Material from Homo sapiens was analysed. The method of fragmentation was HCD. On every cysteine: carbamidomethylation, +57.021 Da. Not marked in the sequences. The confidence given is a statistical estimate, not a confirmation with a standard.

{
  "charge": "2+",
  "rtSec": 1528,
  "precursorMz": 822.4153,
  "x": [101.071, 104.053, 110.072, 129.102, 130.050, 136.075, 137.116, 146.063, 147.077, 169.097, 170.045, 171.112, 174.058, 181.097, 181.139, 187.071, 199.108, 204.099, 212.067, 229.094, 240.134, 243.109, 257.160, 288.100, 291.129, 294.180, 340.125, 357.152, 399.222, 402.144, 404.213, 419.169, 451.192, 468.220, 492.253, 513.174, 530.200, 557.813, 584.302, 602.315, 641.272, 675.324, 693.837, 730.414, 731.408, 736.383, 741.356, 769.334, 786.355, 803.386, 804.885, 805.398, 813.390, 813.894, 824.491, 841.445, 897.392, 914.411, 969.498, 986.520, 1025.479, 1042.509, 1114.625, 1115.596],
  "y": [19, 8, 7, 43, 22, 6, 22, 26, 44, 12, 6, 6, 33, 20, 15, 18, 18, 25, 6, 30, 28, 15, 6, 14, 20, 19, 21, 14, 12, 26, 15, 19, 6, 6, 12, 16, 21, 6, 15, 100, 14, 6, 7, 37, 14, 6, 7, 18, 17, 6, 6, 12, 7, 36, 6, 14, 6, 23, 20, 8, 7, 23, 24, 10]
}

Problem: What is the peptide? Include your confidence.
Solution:
#1 [Acetyl]-MNNQKQQKPTLSGQ (prob. 0.99)

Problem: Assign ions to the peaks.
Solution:
101.07  immonium Q
104.05  immonium M
130.05  y1-NH3+
146.06  a1+
147.08  y1+
171.11  internal PT-CO
174.06  b1+
181.10  internal PT-H2O
187.07  y2-NH3+
199.11  internal PT
204.10  y2+
229.09  internal NN
243.11  internal NQ
257.16  internal QK
288.10  b2+
291.13  y3+
357.15  internal NNQ
399.22  internal PTLS
402.14  b3+
404.21  y4+
513.17  b4-NH3+
530.20  b4+
557.81  y10++
584.30  y6-H2O+
602.32  y6+
641.27  b5-NH3+
730.41  y7+
769.33  b6-NH3+
786.36  b6+
813.89  p-NH3++
841.45  y8-NH3+
897.39  b7-NH3+
914.41  b7+
969.50  y9-NH3+
986.52  y9+
1025.48  b8-NH3+
1042.51  b8+
1114.63  y10+

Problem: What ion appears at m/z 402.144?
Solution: That's b3+ at m/z 402.144, in other words the first 3 residues (MNN), charge 1+.

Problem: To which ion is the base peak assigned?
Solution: Assignment for m/z 602.315: y6+, i.e. the last 6 residues (PTLSGQ), charge 1+.